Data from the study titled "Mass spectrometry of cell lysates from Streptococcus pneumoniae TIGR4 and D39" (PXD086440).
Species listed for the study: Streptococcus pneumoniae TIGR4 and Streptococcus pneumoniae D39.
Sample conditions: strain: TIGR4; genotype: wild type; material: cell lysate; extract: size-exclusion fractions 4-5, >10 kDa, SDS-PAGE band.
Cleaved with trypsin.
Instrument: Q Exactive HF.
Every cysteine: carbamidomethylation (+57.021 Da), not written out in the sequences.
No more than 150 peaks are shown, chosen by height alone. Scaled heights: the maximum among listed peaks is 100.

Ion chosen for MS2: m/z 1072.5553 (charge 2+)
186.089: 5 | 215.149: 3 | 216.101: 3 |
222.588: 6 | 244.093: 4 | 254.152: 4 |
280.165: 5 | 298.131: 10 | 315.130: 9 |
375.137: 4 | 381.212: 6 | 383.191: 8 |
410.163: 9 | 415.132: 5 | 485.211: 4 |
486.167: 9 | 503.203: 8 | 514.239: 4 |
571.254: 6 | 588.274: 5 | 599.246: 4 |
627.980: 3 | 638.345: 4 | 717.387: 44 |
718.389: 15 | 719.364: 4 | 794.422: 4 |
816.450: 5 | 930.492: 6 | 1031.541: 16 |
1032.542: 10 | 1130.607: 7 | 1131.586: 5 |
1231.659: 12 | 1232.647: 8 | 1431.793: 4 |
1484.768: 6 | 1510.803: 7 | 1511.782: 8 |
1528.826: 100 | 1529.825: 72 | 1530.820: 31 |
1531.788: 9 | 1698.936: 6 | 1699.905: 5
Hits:
  ANEMGIPSLTVTNVPGSTLSR: confident, 99%
Modified residues: none
Molecular formula: C90H154N26O32S
Matched intensity: 73%
Bonds covered: 11 of 20
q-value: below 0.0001
Protein's organism: Streptococcus pneumoniae
Neutral mass: 2143.096 Da
Ion assignments: 717.387 y7, 816.450 y8 +V, 930.492 y9 +N, 1031.541 y10 +T, 1130.607 y11 +V, 1231.659 y12 +T, 1431.793 y14 +SL, 1528.826 y15 +P, 1698.936 y17 +GI, 186.089 b2 +AN, 315.130 b3 +E, 1510.803 y15-H2O, 1511.782 y15-NH3, 486.167 b5-NH3, 599.246 b6-NH3, 244.093 int(NE), 718.389 y7 iso1, 1032.542 y10 iso1, 1529.825 y15 iso1, 1530.820 y15 iso2